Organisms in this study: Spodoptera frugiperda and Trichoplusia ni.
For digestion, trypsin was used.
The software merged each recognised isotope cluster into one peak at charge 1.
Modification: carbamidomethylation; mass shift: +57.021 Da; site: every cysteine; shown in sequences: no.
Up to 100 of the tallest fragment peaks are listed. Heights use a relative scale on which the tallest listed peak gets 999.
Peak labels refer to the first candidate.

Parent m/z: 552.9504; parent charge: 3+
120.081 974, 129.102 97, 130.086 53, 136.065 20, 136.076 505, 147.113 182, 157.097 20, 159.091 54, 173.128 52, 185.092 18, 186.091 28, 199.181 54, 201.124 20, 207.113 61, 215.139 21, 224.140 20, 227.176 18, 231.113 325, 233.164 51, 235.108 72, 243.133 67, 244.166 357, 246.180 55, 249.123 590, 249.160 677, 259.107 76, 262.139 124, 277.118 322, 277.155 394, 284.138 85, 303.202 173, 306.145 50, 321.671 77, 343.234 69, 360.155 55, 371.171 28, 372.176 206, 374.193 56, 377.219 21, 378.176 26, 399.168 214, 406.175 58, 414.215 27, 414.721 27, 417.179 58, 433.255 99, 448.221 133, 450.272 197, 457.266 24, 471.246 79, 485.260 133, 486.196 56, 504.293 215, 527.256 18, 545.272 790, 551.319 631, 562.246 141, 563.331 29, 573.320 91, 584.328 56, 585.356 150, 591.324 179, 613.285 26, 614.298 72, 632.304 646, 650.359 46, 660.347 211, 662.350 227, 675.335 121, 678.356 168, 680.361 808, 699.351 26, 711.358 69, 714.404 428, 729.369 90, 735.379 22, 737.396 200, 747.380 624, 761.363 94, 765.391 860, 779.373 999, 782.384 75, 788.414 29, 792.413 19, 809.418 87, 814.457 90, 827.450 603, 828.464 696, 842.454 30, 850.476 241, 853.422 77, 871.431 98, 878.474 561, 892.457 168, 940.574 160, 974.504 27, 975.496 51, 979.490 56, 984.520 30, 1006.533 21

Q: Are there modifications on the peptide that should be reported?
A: No, there is none to report.

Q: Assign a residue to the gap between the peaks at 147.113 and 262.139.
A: Gap 115.026: aspartate (D), residue mass 115.027.

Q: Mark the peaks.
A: 147.113 [y1]; 262.139 [y2]; 448.221 [y3]; 545.272 [y4]; 632.304 [y5]; 779.373 [y6]; 892.457 [y7]; 979.490 [y8]; 433.255 [b3]; 504.293 [b4]; 591.324 [b5]; 678.356 [b6]; 765.391 [b7]; 878.474 [b8]; 129.102 [y1-H2O]; 130.086 [y1-NH3]; 527.256 [y4-H2O]; 614.298 [y5-H2O]; 761.363 [y6-H2O]; 573.320 [b5-H2O]; 660.347 [b6-H2O]; 747.380 [b7-H2O]; 374.193 [b7-H2O++]; 563.331 [a5]; 650.359 [a6]; 737.396 [a7]; 850.476 [a8]; 157.097 [SP-CO internal]; 173.128 [SL-CO internal]; 185.092 [SP internal]; 201.124 [SL internal]; 207.113 [YA-CO internal]; 235.108 [YA internal]; 249.160 [LY-CO internal]; 277.155 [LY internal]; 284.138 [PW internal]; 371.171 [SPW internal]; 399.168 [PWD internal]; 486.196 [SPWD internal]; 120.081 [immonium F]; 136.076 [immonium Y]; 159.091 [immonium W]

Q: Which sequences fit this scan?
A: RLYASSSLFSPWDK
Confidence: high, 99%